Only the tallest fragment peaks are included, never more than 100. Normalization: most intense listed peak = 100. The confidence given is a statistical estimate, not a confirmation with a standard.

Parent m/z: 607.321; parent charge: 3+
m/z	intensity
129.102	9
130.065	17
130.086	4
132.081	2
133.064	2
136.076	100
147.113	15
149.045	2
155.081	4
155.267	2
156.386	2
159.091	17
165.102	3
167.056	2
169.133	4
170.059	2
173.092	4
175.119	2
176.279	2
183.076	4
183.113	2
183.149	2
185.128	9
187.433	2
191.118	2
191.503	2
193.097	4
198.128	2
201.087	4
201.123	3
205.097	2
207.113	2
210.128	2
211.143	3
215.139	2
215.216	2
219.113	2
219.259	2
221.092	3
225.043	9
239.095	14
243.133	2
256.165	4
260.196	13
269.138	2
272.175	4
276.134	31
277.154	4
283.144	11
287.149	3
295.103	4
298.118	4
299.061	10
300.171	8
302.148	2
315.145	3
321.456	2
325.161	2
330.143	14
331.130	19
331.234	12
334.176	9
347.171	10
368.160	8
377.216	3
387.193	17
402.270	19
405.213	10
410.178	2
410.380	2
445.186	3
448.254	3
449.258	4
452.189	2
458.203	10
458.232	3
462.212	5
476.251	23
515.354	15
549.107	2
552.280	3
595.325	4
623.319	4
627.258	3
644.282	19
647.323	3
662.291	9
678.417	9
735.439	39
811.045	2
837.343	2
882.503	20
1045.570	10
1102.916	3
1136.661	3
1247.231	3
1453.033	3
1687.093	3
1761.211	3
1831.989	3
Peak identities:
147.113	y1+ +K
260.196	y2+ +I
331.234	y3+ +A
402.270	y4+ +A
515.354	y5+ +L
678.417	y6+ +Y
735.439	y7+ +G
882.503	y8+ +F
1045.570	y9+ +Y
201.087	b2+ +EA
662.291	b5+ +FQW
129.102	y1-H2O+
130.086	y1-NH3+
183.076	b2-H2O+
330.143	b3-H2O+
458.203	b4-H2O+
644.282	b5-H2O+
173.092	a2+
185.128	internal-LA
191.118	internal-AF-CO
193.097	internal-GY-CO
205.097	internal-FG
219.113	internal-AF
221.092	internal-GY
256.165	internal-LAA
272.175	internal-WL-CO
276.134	internal-FQ
277.154	internal-LY
287.149	internal-QW-CO
300.171	internal-WL
315.145	internal-QW
334.176	internal-GYL
347.171	internal-AFQ
368.160	internal-YFG
405.213	internal-GYLA
462.212	internal-FQW
136.076	immonium Y
159.091	immonium W
Putative IDs:
- EAFQWLYFGYLAAIK: 0.99
Calculated mass: 1818.9345 Da | Intensity explained: 64% | Backbone bonds with an ion: 11 of 14 | Precursor neutral mass: 1818.941 Da | Residues whose order the peaks leave open: E1-A2, F3-W5

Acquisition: Enzymatic digestion was performed using trypsin. Instrument: Q Exactive; fragmentation: HCD.